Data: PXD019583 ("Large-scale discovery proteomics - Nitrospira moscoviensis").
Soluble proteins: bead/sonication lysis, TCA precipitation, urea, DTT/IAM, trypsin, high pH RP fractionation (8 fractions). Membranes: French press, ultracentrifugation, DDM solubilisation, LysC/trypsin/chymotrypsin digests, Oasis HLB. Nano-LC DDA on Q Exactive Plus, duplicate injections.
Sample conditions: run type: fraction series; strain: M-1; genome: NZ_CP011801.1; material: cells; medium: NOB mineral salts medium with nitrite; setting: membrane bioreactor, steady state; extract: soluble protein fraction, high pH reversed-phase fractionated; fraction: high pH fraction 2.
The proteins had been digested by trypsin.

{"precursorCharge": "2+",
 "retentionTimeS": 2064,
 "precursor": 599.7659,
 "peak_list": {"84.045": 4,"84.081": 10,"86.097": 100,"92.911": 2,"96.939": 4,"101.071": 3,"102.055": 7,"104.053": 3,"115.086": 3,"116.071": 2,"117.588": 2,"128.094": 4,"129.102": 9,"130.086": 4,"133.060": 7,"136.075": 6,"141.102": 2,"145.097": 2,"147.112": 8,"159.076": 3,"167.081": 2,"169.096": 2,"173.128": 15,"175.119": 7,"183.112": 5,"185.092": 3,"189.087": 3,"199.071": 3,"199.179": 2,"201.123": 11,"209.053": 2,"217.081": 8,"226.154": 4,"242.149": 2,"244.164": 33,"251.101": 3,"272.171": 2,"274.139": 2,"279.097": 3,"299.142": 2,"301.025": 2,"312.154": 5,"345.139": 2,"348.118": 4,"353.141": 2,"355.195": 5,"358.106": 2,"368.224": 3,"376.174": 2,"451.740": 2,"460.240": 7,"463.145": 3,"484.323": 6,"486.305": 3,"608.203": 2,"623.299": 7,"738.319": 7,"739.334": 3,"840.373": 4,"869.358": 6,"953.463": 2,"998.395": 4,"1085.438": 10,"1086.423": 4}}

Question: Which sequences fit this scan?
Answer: ISEMDYSEPK (99%)

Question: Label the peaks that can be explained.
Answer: imm(L/I) 86.097, y2 244.164, a2 173.128, b2 201.123, imm(K-NH3) 84.081, y9 1085.438, y1-H2O 129.102, y1 147.112, int. SE 217.081, y4 460.240, imm(E) 102.055, y6 738.319, y5 623.299, imm(Y) 136.075, y7 869.358, y3-H2O 355.195, b2-H2O 183.112, y5(2+) 312.154, y8 998.395, imm(E-H2O) 84.045, y2-H2O 226.154, int. SEM 348.118, y1-NH3 130.086, int. SE-H2O 199.071, int. SE-CO 189.087, int. SEMD 463.145, int. YS 251.101, int. DY 279.097, imm(M) 104.053

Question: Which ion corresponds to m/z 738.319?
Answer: m/z 738.319 = y6; the last 6 residues (DYSEPK), charge 1+.

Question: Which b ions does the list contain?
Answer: b2.

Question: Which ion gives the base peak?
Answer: The identity of the m/z 86.097 peak is imm(L/I): the immonium ion of leucine or isoleucine.